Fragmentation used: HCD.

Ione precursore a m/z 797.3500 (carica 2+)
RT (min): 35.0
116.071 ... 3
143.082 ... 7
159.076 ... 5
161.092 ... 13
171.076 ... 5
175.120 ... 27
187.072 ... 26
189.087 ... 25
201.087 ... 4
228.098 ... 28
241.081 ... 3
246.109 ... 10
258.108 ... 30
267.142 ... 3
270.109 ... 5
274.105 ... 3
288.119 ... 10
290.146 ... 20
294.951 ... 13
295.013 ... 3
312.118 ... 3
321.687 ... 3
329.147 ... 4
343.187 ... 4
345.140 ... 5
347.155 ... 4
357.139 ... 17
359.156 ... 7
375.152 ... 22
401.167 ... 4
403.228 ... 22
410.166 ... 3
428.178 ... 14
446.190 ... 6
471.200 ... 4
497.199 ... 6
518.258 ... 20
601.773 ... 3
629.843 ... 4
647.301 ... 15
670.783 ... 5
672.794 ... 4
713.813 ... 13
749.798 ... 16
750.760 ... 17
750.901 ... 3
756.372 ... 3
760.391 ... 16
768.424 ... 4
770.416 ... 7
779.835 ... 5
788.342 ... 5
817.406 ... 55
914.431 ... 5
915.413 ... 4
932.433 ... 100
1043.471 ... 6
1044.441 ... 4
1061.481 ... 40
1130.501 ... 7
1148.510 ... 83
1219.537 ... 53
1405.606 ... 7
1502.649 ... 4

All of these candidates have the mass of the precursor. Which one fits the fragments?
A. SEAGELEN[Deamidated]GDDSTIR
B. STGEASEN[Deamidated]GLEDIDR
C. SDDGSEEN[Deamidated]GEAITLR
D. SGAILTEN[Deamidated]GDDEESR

B, STGEASEN[Deamidated]GLEDIDR. Number of matched b and y ions: 3 for A, 16 for B, 1 for C and 1 for D.

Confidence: 99%
Fragment ions: 175.120 -> y1; 290.146 -> y2; 403.228 -> y3; 518.258 -> y4; 647.301 -> y5; 760.391 -> y6; 817.406 -> y7; 932.433 -> y8; 1061.481 -> y9; 1148.510 -> y10; 1219.537 -> y11; 1405.606 -> y13; 189.087 -> b2; 246.109 -> b3; 375.152 -> b4; 446.190 -> b5; 914.431 -> y8-H2O; 915.413 -> y8-NH3; 1043.471 -> y9-H2O; 1044.441 -> y9-NH3; 1130.501 -> y10-H2O; 171.076 -> b2-H2O; 228.098 -> b3-H2O; 357.139 -> b4-H2O; 428.178 -> b5-H2O; 161.092 -> a2; 347.155 -> a4; 788.342 -> precursor-H2O++; 159.076 -> internal TG; 187.072 -> internal GE; 201.087 -> internal EA; 258.108 -> internal GEA; 270.109 -> internal TGE-H2O; 288.119 -> internal TGE; 345.140 -> internal GEAS; 359.156 -> internal TGEA